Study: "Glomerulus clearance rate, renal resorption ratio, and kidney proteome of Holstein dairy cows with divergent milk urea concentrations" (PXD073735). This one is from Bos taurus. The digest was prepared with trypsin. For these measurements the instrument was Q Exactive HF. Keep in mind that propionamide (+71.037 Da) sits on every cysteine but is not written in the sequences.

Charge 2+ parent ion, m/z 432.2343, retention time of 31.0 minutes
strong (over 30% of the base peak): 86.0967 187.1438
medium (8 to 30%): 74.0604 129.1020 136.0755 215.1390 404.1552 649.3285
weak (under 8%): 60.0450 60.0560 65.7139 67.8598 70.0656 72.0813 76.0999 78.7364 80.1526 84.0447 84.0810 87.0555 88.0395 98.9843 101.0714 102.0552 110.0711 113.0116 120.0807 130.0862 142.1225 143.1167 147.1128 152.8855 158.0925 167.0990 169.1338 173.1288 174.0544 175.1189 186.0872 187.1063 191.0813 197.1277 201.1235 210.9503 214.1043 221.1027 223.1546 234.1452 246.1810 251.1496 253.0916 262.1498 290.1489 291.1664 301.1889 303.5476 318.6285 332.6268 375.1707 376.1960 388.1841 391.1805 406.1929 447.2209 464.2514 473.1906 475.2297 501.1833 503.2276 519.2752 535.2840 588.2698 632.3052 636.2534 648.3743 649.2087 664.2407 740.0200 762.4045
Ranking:
1) TINAW(+31.99)VK [90%]
PTMs: dioxidation on W5
Calculated mass: 862.4549 Da
Error: -0.9 ppm
Share of listed intensity explained: 62%
Cleavages seen: 6 of 6
From protein: Leukocyte elastase inhibitor (SERPINB1, Q1JPB0)
Organism: Bos taurus
Residues whose order the peaks leave open: none
Identified fragments: 72.08 = immonium V; 74.06 = a1; 84.08 = immonium K-NH3; 86.10 = immonium L/I; 87.06 = immonium N; 129.10 = y1-H2O; 130.09 = y1-NH3; 147.11 = y1; 158.09 = internal NA-CO; 186.09 = internal NA; 187.14 = a2; 197.13 = b2-H2O; 215.14 = b2; 246.18 = y2; 301.19 = a3; 404.16 = internal NAW(+31.99); 447.22 = y3-NH3; 464.25 = y3; 503.23 = internal NAW(+31.99)V; 535.28 = y4; 632.31 = y5-NH3; 649.33 = y5; 762.40 = y6